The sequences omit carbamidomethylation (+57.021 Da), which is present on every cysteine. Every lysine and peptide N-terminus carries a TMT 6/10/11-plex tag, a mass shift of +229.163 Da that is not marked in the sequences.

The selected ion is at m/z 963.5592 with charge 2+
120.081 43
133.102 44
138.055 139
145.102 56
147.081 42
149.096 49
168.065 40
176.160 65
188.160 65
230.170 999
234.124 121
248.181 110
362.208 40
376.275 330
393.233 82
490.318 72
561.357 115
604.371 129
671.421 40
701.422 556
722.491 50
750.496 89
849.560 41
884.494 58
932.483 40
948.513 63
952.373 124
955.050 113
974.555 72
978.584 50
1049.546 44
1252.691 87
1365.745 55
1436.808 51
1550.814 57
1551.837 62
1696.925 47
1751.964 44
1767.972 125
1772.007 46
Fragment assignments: {"376.275": "y1", "490.318": "y2", "561.357": "y3", "948.513": "y6", "393.233": "b1", "750.496": "b2", "849.560": "b3", "978.584": "b4", "1252.691": "b6", "1365.745": "b7", "1436.808": "b8", "1550.814": "b9", "722.491": "a2", "955.050": "precursor-NH3++", "230.170": "intact tag"}
Putative peptide: YKVENCLANK 0.99
Modifications: only the fixed ones | Calculated mass: 1925.1013 Da | Precursor mass error: +1.3 ppm | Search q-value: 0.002 | Protein: Alpha-2-macroglobulin (A2M, A0A8C0PDB0)

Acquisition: Organism: Canis lupus familiaris. The sample: material: blood plasma. The protease here was trypsin. Instrument: Q Exactive Plus.